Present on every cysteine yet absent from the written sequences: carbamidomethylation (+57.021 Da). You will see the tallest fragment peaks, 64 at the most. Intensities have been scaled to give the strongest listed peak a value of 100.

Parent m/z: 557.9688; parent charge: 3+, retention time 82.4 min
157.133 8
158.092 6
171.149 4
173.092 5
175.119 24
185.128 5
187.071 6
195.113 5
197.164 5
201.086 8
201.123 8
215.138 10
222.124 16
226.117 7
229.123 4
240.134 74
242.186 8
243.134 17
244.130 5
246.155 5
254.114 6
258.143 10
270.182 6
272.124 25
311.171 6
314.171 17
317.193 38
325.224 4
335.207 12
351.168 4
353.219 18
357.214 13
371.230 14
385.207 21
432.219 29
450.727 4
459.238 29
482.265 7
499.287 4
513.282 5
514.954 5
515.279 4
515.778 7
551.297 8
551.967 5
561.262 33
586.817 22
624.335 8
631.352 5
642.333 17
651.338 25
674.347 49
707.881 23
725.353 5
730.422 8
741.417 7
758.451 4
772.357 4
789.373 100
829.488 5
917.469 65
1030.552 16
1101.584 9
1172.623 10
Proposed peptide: EKIEAAIKDLEDAAR (0.99)
Modified residues: none
Elemental formula: C71H122N20O26
Bonds covered: 14 of 14
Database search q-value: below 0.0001
Protein match: Chaperone protein DnaK (dnaK, O33522)
Organism: Cupriavidus metallidurans
Observed mass: 1670.885 Da
Stretches of unproven order: none
Annotated peaks: [(157.133, "internal AI-CO"), (158.092, "y1-NH3"), (173.092, "internal EA-CO"), (175.119, "y1"), (185.128, "internal AI"), (187.071, "internal DA"), (201.086, "internal EA"), (215.138, "internal IE-CO"), (240.134, "b2-H2O"), (242.186, "internal KI"), (243.134, "internal IE"), (244.130, "internal KD"), (246.155, "y2"), (254.114, "internal EAA-H2O"), (258.143, "b2"), (272.124, "internal EAA"), (314.171, "internal IEA"), (317.193, "y3"), (353.219, "b3-H2O"), (357.214, "internal IKD"), (371.230, "b3"), (385.207, "internal IEAA"), (432.219, "y4"), (450.727, "y8-NH3++"), (459.238, "y8++"), (482.265, "b4-H2O"), (514.954, "y14+++"), (515.778, "y9++"), (551.297, "y10++"), (551.967, "precursor-H2O+++"), (561.262, "y5"), (586.817, "y11++"), (624.335, "b6-H2O"), (651.338, "y12++"), (674.347, "y6"), (707.881, "y13++"), (789.373, "y7"), (917.469, "y8"), (1030.552, "y9"), (1101.584, "y10"), (1172.623, "y11")]

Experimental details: The specimen is from Cupriavidus metallidurans CH34. Recorded for this sample: medium: Tris-buffered mineral salt medium with sodium gluconate. The proteins had been digested by trypsin. The mass spectrometer used was Orbitrap Exploris 480, with HCD as the fragmentation method.